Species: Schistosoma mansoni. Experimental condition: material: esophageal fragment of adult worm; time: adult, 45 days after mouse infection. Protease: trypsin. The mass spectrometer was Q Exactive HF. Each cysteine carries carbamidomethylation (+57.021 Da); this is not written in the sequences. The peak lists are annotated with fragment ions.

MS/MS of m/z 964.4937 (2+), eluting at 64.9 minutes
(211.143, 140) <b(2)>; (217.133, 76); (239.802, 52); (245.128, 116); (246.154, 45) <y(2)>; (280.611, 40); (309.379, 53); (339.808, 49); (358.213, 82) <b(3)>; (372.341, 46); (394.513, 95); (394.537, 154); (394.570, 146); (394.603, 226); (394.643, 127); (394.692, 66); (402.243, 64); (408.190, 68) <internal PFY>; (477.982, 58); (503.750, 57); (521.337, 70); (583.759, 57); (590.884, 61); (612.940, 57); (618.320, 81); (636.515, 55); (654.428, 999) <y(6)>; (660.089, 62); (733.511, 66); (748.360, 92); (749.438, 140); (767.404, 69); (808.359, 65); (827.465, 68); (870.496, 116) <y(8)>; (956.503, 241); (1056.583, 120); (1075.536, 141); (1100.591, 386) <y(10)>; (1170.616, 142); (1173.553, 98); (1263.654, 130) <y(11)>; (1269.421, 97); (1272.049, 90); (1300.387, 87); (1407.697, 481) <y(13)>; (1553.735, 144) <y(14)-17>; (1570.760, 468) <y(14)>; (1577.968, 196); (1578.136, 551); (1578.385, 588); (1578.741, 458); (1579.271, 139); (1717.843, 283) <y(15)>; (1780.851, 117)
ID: IPFYGSYTETDPVVIAR 99%
Precursor error: +0.1 ppm
Share of listed intensity explained: 38%
Bond coverage: 8 of 16
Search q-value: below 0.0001
Species: Schistosoma mansoni
Precursor neutral mass: 1926.973 Da
Further peaks fit a co-eluting peptide: RVDELTIEVNTLTSQNSQLESENLR [z=3] - y(3) (402.24); y(5) (618.32); b(8) (956.50); y(9) (1075.54)